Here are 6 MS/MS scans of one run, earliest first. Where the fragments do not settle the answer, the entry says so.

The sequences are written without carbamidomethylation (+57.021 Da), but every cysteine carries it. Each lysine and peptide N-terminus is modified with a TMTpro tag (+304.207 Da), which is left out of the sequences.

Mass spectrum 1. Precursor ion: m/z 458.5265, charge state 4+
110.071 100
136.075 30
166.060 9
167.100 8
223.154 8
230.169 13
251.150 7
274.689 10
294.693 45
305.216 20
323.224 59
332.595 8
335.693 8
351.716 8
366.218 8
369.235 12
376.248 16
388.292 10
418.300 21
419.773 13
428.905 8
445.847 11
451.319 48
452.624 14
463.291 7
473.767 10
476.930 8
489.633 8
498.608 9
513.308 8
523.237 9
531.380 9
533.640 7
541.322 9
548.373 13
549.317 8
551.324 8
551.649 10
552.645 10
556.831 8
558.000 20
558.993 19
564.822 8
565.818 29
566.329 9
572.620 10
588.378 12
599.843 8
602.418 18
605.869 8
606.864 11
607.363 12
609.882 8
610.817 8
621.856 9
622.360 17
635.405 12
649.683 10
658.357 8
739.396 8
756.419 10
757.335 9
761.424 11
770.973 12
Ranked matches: none found

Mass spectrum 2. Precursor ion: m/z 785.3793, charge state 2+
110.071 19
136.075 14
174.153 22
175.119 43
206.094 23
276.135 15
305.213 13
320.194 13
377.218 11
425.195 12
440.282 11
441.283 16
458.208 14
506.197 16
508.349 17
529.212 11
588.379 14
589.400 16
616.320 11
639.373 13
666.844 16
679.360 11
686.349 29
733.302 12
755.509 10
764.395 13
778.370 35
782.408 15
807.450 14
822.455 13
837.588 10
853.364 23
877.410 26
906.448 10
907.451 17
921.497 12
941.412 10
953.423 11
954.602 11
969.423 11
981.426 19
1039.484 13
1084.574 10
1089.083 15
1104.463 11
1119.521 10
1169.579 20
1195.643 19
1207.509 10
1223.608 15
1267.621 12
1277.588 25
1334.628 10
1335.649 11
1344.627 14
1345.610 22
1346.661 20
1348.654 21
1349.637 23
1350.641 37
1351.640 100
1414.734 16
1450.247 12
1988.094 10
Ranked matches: unidentified

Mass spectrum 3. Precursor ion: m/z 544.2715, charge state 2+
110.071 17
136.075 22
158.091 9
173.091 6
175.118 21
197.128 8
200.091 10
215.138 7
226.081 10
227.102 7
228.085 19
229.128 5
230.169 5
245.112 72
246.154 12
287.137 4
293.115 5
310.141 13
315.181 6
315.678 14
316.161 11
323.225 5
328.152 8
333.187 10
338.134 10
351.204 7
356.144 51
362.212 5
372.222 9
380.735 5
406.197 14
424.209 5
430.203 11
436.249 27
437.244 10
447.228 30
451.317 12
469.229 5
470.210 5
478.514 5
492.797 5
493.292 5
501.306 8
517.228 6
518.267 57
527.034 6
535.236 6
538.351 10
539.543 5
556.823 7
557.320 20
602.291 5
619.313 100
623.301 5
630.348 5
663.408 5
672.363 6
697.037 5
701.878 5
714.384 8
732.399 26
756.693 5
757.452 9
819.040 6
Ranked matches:
1. MMMGSAR 30%
Fragment assignments: b1 436.249, y1 175.118, y2 246.154, y3-NH3 316.161, y3 333.187, y1-NH3 158.091, y3-H2O 315.181, y2-NH3 229.128

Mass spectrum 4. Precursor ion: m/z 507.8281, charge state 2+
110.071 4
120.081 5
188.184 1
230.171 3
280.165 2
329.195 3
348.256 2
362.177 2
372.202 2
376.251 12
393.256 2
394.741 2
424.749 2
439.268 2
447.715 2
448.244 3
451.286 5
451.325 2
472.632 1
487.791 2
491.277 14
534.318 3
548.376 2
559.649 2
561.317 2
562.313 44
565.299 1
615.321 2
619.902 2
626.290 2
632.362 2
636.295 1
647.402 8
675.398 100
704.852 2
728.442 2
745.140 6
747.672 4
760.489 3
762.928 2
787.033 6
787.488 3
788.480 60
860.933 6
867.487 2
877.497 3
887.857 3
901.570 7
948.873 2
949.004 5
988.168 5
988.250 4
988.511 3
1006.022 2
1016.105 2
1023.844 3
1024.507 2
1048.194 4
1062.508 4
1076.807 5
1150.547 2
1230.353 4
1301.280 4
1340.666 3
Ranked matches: unassigned

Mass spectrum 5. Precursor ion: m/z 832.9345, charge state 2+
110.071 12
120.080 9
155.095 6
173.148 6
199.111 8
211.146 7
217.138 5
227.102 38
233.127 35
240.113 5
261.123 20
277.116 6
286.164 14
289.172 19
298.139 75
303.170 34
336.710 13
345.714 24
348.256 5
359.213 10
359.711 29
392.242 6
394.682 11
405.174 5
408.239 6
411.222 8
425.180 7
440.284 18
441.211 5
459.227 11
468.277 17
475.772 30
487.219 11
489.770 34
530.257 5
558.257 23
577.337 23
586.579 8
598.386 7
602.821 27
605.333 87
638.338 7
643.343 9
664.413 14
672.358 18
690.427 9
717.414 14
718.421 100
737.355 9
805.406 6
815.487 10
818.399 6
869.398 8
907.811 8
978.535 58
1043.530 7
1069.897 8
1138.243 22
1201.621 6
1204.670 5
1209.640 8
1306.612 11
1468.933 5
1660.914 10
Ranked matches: none found

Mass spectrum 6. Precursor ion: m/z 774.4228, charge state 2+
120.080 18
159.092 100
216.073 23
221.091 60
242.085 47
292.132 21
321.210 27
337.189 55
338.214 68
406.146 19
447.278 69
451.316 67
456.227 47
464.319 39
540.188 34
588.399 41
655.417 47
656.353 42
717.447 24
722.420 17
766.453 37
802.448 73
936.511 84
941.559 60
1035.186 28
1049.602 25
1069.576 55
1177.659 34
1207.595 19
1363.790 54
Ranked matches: none found

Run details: The origin of the sample is Homo sapiens. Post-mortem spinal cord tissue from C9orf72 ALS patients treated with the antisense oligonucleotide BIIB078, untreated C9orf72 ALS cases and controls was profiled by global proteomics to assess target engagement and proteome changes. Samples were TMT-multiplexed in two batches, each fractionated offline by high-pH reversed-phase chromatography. Experimental condition: run type: fraction series; material: spinal cord tissue; extract: high-pH reversed-phase peptide fraction; fraction: 23. Enzyme: trypsin. Setup: Orbitrap Astral, HCD.